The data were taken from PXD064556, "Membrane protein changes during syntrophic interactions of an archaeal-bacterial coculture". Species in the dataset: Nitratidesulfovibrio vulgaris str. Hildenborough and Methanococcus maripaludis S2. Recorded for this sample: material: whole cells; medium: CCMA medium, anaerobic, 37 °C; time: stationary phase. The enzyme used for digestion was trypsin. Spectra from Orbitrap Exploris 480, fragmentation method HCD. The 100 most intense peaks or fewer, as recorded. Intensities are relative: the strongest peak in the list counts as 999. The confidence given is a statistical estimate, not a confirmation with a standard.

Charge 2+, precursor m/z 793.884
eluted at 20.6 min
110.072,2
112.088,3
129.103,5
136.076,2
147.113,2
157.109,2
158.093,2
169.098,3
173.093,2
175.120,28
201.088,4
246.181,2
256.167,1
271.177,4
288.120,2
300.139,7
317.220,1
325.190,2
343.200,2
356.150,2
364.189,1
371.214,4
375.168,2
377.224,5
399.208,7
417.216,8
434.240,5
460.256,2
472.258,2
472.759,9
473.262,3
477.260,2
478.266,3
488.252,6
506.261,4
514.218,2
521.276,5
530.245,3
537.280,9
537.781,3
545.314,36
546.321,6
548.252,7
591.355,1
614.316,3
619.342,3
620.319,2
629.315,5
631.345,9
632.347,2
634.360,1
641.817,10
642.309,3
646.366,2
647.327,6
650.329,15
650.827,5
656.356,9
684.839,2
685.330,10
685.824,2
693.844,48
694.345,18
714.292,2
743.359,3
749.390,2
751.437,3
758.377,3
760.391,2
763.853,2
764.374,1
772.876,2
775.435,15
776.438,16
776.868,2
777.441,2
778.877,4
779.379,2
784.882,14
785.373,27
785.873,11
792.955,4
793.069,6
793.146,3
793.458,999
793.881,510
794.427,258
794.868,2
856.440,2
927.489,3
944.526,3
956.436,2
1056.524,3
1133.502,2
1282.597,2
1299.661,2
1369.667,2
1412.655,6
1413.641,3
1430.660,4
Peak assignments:
175.120: y1+
631.345: y4+
760.391: y5+
472.759: y7++
537.280: y8++
1299.661: y10+
650.329: y10++
693.844: y11++
758.377: y12++
201.088: b2+
288.120: b3+
514.218: b5+
714.292: b7+
956.436: b9+
1412.655: b12+
157.109: y1-H2O+
158.093: y1-NH3+
477.260: y3-NH3+
614.316: y4-NH3+
743.359: y5-NH3+
856.440: y6-NH3+
927.489: y7-NH3+
1056.524: y8-NH3+
641.817: y10-NH3++
1369.667: y11-NH3+
684.839: y11-H2O++
685.330: y11-NH3++
173.093: a2+
784.882: precursor-H2O++
785.373: precursor-NH3++
793.881: precursor++
110.072: imm. H
112.088: imm. R-NH3
136.076: imm. Y
473.262: y7++ M+1
537.781: y8++ M+1
632.347: y4+ M+1
650.827: y10++ M+1
694.345: y11++ M+1
785.873: precursor-NH3++ M+1
Ranked matches:
  AESPEEALEHYRR	99%
Modified residues: none | Formula: C67H103N21O24 | Calculated monoisotopic mass: 1585.7485 Da | Share of listed intensity explained: 34% | Bonds covered: 9 of 12 | Protein: Arsenate reductase (arsC, Q72BJ0) | Organism: Nitratidesulfovibrio vulgaris | Measured neutral mass: 1585.753 Da | Order taken from the database: P4-E5, H10-R12